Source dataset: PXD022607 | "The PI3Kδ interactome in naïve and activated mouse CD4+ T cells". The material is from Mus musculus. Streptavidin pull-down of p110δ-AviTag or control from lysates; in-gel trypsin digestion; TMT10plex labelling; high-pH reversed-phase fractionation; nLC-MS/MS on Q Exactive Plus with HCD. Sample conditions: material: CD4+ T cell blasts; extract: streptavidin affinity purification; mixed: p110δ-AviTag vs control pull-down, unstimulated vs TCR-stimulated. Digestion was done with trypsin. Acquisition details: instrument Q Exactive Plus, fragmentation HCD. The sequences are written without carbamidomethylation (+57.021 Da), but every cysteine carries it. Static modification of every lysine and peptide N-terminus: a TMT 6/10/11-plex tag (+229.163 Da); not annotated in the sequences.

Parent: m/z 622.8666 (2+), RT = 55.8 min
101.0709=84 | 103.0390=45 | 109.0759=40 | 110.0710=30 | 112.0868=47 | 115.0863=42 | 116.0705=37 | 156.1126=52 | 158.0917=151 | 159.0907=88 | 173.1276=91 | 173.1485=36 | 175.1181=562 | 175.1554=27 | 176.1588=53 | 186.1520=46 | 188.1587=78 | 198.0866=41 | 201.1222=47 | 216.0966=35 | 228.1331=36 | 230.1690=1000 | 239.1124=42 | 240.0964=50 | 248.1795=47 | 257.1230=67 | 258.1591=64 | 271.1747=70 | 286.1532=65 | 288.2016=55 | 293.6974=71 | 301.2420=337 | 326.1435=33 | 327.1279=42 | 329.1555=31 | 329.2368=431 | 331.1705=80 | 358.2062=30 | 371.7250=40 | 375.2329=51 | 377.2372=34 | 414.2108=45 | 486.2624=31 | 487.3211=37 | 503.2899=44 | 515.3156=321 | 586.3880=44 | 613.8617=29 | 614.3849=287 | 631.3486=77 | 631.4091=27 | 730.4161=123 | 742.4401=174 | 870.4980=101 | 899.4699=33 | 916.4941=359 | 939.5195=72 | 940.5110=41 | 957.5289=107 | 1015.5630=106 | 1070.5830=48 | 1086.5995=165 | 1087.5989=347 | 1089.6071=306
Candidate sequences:
#1 VWVQQSIR: 0.99
Elemental formula: C54[13C]4H94N15[15N]O14; Mass error: -4.3 ppm; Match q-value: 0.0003; Protein: Transcription factor E2F4 (E2f4, Q8R0K9); Position in protein: 119-126; Protein's organism: Mus musculus; Neutral mass: 1243.719 Da; Order not shown by the fragments: none
Peak annotations:
mz,ion
230.1690,whole tag
175.1181,y1
329.2368,b1
916.4941,y7
301.2420,a1
515.3156,b2
614.3849,b3
742.4401,b4
158.0917,y1-NH3
730.4161,y6
957.5289,b6
870.4980,b5
173.1276,internal SI-CO
159.0907,Imm-W
101.0709,Imm-Q
631.3486,y5
939.5195,b6-H2O
271.1747,y2-NH3
257.1230,internal QQ
286.1532,internal WV
258.1591,internal WV-CO
288.2016,y2
375.2329,y3
201.1222,internal SI
112.0868,Imm-R-NH3
414.2108,internal WVQ
503.2899,y4
586.3880,a3
198.0866,internal QS-H2O
940.5110,b6-NH3
487.3211,a2
228.1331,internal VQ
216.0966,internal QS
899.4699,y7-NH3
486.2624,y4-NH3
358.2062,y3-NH3
613.8617,prec-H2O++